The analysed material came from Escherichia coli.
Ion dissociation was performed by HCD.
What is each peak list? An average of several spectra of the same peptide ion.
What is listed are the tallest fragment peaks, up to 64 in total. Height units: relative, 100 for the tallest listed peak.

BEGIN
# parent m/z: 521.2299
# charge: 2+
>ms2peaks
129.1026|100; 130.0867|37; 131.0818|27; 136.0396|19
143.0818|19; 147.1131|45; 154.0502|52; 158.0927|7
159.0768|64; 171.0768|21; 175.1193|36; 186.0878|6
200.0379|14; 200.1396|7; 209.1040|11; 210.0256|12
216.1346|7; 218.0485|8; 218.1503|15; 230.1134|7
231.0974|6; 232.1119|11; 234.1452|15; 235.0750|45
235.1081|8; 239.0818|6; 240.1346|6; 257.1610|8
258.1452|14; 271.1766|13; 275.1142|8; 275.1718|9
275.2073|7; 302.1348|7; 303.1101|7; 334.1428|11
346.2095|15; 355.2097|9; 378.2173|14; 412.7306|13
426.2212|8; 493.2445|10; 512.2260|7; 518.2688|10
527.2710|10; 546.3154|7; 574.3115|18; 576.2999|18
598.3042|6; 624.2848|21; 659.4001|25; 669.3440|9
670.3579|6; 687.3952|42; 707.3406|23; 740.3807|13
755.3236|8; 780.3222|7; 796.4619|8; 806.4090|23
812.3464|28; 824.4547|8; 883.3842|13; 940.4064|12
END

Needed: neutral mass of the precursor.
The expression (m/z − 1.00728) × 2 evaluates to 1040.445 Da.

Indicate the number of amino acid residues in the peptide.
The peptide has 10 residues.

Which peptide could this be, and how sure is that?
TGAGMMDCKK
How sure: 99%

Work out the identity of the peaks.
{"y_1-H2O": 129.10, "y_1-NH3": 130.09, "a_2": 131.08, "y_1": 147.11, "b_2": 159.08, "internal-GAG": 186.09, "b_3": 230.11, "y_2": 275.21, "y_3": 378.22, "y_4": 493.24, "precursor-H2O 2+": 512.23, "y_5": 624.28, "y_6": 755.32, "y_7": 812.35, "y_8": 883.38, "y_9": 940.41}